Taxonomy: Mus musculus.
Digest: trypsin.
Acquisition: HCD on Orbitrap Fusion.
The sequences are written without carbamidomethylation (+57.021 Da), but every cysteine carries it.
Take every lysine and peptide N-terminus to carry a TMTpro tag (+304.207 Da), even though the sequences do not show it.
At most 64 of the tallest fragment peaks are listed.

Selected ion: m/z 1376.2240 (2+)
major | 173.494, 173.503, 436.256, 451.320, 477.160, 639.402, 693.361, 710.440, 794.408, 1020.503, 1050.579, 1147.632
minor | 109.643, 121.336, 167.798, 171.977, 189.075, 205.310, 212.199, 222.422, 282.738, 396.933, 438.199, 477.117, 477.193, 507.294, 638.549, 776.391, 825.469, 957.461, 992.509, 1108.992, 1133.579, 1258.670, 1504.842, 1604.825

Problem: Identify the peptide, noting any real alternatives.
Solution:
  MAGETPELTLEQPPQDASTK, probability 99%

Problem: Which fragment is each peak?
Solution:
y1: 451.320
y3: 639.402
y4: 710.440
y5: 825.469
y7: 1050.579
y8: 1147.632
b1: 436.256
b2: 507.294
b4: 693.361
b5: 794.408
b7: 1020.503
b8: 1133.579
b12: 1604.825
y9-NH3: 1258.670
b5-H2O: 776.391
a7: 992.509
int PPQD: 438.199